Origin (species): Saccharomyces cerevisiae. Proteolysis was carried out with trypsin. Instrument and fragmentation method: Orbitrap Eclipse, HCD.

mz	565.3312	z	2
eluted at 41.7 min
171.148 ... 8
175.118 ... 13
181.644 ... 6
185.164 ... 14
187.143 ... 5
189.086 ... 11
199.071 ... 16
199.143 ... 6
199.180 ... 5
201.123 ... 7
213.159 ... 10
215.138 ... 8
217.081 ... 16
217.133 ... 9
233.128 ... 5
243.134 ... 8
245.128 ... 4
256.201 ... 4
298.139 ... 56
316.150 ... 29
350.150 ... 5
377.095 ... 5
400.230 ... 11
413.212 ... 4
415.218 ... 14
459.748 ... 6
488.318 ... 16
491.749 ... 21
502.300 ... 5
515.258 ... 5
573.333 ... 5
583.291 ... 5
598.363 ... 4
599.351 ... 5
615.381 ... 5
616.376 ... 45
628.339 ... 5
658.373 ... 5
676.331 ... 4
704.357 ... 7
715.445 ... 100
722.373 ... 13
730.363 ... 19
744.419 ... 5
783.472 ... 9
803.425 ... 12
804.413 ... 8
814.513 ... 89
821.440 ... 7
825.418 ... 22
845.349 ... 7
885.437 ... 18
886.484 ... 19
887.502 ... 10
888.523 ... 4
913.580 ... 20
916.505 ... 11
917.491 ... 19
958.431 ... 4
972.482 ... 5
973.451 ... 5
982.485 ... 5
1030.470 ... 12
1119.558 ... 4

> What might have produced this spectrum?
DTVVVQSLIR
Estimated confidence: almost certain, 99%
Could also be: -

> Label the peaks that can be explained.
y1 (175.12); y4 (488.32); y5 (616.38); y6 (715.45); y7 (814.51); y8 (913.58); b2 (217.08); b3 (316.15); b4 (415.22); y5-H2O (598.36); y5-NH3 (599.35); b2-H2O (199.07); b3-H2O (298.14); a2 (189.09); int VV-CO (171.15); int VV (199.14); int TV (201.12)

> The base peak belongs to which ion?
m/z 715.445 represents y6, namely the last 6 residues (VQSLIR), charge 1+.

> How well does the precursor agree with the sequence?
Against the calculated m/z of 565.3324, the error is -2.1 ppm.

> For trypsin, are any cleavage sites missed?
No, none.

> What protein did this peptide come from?
Myosin-2 (MYO2, P19524), residues 906 to 915.